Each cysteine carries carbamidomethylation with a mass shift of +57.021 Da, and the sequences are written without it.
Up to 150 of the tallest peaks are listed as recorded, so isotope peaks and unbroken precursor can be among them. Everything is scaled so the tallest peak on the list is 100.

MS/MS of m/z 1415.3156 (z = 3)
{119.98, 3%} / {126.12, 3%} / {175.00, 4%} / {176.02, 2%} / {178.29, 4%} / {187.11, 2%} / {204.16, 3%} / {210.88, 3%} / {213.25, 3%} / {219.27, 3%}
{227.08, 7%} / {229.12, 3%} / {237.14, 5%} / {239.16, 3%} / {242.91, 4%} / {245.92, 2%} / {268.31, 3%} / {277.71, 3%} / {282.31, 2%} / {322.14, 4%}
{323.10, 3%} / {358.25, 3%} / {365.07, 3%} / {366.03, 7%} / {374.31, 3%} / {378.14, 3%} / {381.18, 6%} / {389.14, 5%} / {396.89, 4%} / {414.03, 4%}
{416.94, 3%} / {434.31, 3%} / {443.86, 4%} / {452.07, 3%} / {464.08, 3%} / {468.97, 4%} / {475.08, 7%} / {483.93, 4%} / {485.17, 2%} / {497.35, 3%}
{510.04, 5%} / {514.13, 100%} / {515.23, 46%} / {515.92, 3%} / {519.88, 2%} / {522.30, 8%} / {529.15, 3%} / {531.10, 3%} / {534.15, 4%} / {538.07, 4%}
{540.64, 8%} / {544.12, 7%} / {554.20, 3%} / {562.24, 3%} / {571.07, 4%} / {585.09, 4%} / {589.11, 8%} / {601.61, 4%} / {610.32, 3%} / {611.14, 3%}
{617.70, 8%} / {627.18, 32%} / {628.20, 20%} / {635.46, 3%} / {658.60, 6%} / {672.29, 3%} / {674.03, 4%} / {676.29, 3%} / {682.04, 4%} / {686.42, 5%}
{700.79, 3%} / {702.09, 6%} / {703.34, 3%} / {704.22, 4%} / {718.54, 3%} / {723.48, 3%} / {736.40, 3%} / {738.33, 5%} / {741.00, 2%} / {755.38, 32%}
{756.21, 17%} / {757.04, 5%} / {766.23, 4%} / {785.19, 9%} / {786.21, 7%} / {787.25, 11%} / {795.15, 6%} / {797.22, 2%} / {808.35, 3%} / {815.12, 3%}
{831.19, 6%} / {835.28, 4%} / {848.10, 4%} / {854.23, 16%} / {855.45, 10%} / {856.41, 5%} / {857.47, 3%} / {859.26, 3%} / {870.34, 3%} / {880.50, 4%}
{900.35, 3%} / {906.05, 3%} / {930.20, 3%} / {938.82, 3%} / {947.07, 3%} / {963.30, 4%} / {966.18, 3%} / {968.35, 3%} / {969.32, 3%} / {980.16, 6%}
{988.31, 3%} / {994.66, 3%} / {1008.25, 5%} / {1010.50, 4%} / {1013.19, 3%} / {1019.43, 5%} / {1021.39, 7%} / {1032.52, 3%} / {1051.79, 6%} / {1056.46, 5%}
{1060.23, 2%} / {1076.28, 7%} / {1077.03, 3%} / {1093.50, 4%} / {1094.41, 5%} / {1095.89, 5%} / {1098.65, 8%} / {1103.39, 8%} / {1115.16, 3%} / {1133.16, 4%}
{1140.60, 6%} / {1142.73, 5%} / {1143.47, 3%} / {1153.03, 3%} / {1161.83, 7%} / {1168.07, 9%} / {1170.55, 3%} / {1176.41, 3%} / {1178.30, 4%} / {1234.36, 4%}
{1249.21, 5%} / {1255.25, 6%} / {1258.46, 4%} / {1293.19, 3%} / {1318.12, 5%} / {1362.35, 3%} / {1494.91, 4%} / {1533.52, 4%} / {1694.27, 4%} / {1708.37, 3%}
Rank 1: SSFVQHVPDTAMCAGFPEGGQDSCQGDSGGPLLVQLPNQR
Confidence: very high
Not ruled out: -
Elemental formula: C178H275N53O62S3
Calculated mass: 4242.9157 Da
Precursor mass error: +2.2 ppm
Explained intensity: 34%
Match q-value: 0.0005
From protein: Phenoloxidase-activating factor 2 (Dmel\CG9372, Q9VW19)
Protein positions: 331-370
Protein's organism: Drosophila melanogaster
Measured neutral mass: 4242.925 Da
Assigned peaks:
119.98	immonium F
322.14	b3
514.13	y4
515.23	y4 M+1
540.64	y9^2 or b10-18^2
589.11	y10^2
617.70	y11^2
627.18	y5
755.38	y6
756.21	y6 M+1
785.19	b7
854.23	y7
1098.65	b10

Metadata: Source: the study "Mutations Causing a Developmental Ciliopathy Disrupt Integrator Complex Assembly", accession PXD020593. The study covers Drosophila melanogaster and Homo sapiens. Recorded for this sample: strain: S2. The proteins had been digested by trypsin. Acquired on Orbitrap Fusion. MS2 resolution: low (0.5 m/z tolerance).